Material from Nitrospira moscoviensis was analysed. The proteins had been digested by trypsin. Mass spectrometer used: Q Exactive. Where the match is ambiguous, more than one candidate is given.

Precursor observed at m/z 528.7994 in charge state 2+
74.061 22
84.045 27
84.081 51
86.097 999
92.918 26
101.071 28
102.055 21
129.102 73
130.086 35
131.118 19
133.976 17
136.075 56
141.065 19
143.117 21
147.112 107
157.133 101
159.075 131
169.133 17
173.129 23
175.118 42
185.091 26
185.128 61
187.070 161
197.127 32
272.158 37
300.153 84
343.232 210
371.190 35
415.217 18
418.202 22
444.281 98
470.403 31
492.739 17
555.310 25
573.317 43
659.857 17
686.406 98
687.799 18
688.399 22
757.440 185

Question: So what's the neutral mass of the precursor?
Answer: 1055.584 Da, where the mass equals 2 times (m/z − 1.00728).

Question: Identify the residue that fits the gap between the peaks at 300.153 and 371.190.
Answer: The residue mass of alanine (A) is 71.037, which matches the gap of 71.037.

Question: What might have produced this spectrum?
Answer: DAIAIETPVK
Match confidence: confident

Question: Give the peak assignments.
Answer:
m/z 86.097: imm(L/I)
m/z 343.232: y3
m/z 757.440: y7
m/z 187.070: b2
m/z 159.075: a2
m/z 147.112: y1
m/z 157.133: int AI-CO
m/z 686.406: y6
m/z 444.281: y4
m/z 300.153: b3
m/z 129.102: y1-H2O
m/z 185.128: int AI
m/z 84.081: imm(K-NH3)
m/z 573.317: y5
m/z 272.158: a3
m/z 130.086: y1-NH3
m/z 371.190: b4
m/z 197.127: int PV
m/z 84.045: imm(E-H2O)
m/z 555.310: y5-H2O
m/z 74.061: imm(T)
m/z 102.055: imm(E)
m/z 415.217: int AIET
m/z 169.133: int PV-CO